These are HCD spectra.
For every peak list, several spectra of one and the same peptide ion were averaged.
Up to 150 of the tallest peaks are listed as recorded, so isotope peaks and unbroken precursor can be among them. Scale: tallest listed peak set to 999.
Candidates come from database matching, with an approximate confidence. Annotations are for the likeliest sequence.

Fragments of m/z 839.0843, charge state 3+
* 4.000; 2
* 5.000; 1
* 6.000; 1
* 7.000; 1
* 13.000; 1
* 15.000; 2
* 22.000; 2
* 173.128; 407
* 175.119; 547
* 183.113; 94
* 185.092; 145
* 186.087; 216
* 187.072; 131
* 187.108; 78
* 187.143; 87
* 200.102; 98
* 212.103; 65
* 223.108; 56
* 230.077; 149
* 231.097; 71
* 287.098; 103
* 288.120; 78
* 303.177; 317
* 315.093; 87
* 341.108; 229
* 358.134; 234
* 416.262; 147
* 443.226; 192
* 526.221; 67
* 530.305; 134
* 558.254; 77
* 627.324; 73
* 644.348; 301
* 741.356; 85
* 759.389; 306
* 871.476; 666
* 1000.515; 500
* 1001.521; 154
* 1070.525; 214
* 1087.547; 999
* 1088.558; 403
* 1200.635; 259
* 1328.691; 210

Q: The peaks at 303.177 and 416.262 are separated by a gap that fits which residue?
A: The gap equals 113.085 and corresponds to leucine or isoleucine (L/I), which has a residue mass of 113.084.

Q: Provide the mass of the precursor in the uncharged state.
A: From (m/z − 1.00728) × 3 we get 2514.231 Da.

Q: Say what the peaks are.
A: 175.119 = y1, 186.087 = b2, 187.072 = int. EG, 187.108 = int. SV, 200.102 = int. AQ, 230.077 = int. ND, 231.097 = int. TE, 287.098 = int. NDG, 288.120 = int. TEG, 303.177 = y2, 341.108 = b4-NH3, 358.134 = b4, 416.262 = y3, 530.305 = y4, 558.254 = b6, 627.324 = y5-NH3, 644.348 = y5, 871.476 = y7, 1000.515 = y8, 1001.521 = y8 isotope, 1070.525 = y9-NH3, 1087.547 = y9, 1088.558 = y9 isotope, 1200.635 = y10, 1328.691 = y12

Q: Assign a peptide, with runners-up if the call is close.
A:
* ANDGISVAQTTEGALSEINNNLQR 0.99